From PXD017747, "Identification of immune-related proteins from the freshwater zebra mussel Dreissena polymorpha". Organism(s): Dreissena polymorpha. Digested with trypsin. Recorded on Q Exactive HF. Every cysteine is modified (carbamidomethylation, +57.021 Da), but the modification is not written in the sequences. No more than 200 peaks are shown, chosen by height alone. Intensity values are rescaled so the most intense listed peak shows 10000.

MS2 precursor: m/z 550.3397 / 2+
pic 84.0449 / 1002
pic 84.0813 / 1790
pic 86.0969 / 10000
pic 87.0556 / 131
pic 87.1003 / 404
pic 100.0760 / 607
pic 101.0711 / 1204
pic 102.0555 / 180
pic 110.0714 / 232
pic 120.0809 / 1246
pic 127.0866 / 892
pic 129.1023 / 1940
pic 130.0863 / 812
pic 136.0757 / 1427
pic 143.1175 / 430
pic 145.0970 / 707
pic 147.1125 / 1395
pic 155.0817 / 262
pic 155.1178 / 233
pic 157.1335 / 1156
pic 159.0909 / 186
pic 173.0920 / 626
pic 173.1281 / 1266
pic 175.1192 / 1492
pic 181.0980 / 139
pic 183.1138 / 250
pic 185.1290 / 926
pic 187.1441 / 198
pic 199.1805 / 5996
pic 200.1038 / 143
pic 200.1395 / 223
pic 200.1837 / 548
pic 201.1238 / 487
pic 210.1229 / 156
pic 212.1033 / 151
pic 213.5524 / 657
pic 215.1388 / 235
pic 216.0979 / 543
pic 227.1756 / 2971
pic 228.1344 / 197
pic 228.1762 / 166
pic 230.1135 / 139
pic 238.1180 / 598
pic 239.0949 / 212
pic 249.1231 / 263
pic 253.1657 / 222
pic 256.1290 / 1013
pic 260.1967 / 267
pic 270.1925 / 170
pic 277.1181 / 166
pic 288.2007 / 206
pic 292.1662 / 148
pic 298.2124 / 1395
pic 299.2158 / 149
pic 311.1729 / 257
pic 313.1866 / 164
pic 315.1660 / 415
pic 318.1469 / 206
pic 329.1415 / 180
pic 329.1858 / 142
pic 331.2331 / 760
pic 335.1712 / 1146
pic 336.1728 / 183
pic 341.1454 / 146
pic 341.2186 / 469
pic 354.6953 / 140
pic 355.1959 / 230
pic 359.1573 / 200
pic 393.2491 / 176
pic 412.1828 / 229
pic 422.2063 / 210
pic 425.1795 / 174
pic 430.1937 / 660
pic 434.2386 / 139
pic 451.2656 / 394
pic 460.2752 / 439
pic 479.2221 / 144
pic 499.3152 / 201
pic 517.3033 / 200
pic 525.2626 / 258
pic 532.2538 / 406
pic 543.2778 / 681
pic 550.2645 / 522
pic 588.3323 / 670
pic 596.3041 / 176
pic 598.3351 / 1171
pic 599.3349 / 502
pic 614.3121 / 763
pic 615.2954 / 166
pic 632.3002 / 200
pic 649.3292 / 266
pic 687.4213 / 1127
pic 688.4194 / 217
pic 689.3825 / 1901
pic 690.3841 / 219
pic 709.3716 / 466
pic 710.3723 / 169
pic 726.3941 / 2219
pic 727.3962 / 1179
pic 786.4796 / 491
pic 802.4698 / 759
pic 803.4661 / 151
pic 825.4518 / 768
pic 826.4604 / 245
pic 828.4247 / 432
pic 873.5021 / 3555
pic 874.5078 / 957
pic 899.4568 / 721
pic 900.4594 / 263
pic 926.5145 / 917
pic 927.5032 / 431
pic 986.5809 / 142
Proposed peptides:
#1 IIAITGAEALK - 0.99
Chemical formula: C50H90N12O15 | Monoisotopic mass: 1098.6649 Da | Matched intensity: 52% | Observed mass: 1098.665 Da
Peak identities:
mz,ion
147.1125,y_1
260.1967,y_2
331.2331,y_3
460.2752,y_4
588.3323,y_6
689.3825,y_7
802.4698,y_8
873.5021,y_9
986.5809,y_10
227.1756,b_2
298.2124,b_3
129.1023,y_1-H2O
130.0863,y_1-NH3
199.1805,a_2
157.1335,IA-CO internal
185.1290,IA internal
187.1441,IT-CO internal
212.1033,TGA-H2O internal
215.1388,IT internal
230.1135,TGA internal
359.1573,TGAE internal
84.0449,imm E-H2O
84.0813,imm K-NH3
86.0969,imm L/I
102.0555,imm E
87.1003,imm L/I isotope
200.1837,a_2 isotope
228.1762,b_2 isotope
299.2158,b_3 isotope
690.3841,y_7 isotope
803.4661,y_8 isotope
874.5078,y_9 isotope